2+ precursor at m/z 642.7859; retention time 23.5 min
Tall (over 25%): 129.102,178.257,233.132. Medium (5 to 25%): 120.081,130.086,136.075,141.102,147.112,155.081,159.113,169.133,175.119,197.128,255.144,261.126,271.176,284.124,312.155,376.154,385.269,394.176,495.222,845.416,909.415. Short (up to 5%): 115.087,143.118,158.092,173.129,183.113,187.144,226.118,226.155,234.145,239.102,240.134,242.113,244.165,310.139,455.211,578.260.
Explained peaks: {"129.10": "y1-H2O", "130.09": "y1-NH3", "147.11": "y1", "197.13": "b2-CH4SO", "233.13": "a2", "234.15": "y2", "261.13": "b2", "312.16": "b3-CH4SO", "376.15": "b3", "394.18": "y3", "455.21": "y8 2+", "495.22": "y4", "578.26": "y5-CH4SO", "845.42": "y8-CH4SO", "909.42": "y8"}
Proposed sequence: M[Oxidation]LDPGLM[Oxidation]TC[Carbamidomethyl]SK
Confidence: 99%
Modifications: oxidation on M1, oxidation on M7 and carbamidomethylation on C9
Molecular formula: C51H89N13O19S3
Precursor mass error: +1.0 ppm
Explained intensity: 46%
Backbone bonds with an ion: 6 of 10
From protein: CCAAT/enhancer-binding protein zeta (CEBPZ, Q03701)
Species: Homo sapiens
Neutral mass: 1283.557 Da

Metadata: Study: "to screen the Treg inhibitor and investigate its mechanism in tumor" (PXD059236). In terms of species, the sample is from Homo sapiens. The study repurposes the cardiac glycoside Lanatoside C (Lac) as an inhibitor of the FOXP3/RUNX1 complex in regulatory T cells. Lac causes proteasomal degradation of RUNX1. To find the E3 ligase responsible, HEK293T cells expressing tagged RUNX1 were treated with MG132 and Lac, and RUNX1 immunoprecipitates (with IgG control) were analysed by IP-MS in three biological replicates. Recorded for this sample: strain: HEK293T expressing RUNX1-Clu-Myc; genotype: overexpression of RUNX1-Clu-Myc; treatment: MG132 then Lanatoside C; dose: MG132 5 µM; time: MG132 1 h, then Lanatoside C 6 h. Proteolytic enzyme: trypsin. Spectra were acquired by HCD fragmentation; the instrument was Orbitrap Fusion Lumos.